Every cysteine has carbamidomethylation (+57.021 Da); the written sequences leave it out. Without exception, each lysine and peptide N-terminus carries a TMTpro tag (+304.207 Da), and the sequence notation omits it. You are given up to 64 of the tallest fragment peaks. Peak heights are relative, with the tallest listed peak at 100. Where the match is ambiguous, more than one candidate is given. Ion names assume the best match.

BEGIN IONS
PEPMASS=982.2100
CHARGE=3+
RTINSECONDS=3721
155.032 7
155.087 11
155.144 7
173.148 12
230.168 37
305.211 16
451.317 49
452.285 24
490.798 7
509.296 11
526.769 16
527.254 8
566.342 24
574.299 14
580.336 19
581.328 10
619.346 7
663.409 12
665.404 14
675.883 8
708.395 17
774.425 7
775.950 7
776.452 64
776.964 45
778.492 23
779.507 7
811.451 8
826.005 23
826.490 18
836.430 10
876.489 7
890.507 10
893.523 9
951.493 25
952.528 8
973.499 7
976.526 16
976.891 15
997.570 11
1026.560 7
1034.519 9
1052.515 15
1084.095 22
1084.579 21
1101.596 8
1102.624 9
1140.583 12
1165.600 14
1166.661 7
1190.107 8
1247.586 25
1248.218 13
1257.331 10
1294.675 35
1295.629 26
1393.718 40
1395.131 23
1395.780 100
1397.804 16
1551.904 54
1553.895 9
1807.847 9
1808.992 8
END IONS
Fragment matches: y1 451.317; y2 566.342; y3 665.404; y4 778.492; y5 893.523; y6++ 663.409; y8 1551.904; y8++ 776.452; y9++ 826.005; y10++ 890.507; y12++ 997.570; b1 452.285; b2 509.296; b3 580.336; b4 708.395; b6 951.493; b7 1052.515; b8 1165.600; b9 1294.675; b10 1393.718; b13++ 1026.560; b14++ 1084.095; y5-NH3 876.489; b7-H2O 1034.519; precursor-NH3+++ 976.526; PEKD internal 774.425; intact tag 305.211
Top hit: FGAQQDTIEVPEKDLVDK
Match confidence: 0.99
Runners-up: none in contention
Mods: only the fixed ones
Precursor mass error: -9.9 ppm
Backbone bonds with an ion: 15 of 17
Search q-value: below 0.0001
Precursor neutral mass: 2943.608 Da
Order taken from the database: Q5-D6, P11-E12

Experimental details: Species in the dataset: Homo sapiens and Bos taurus. Proteins were proteolysed with trypsin. MS2 spectra: HCD, acquired on Orbitrap Ascend.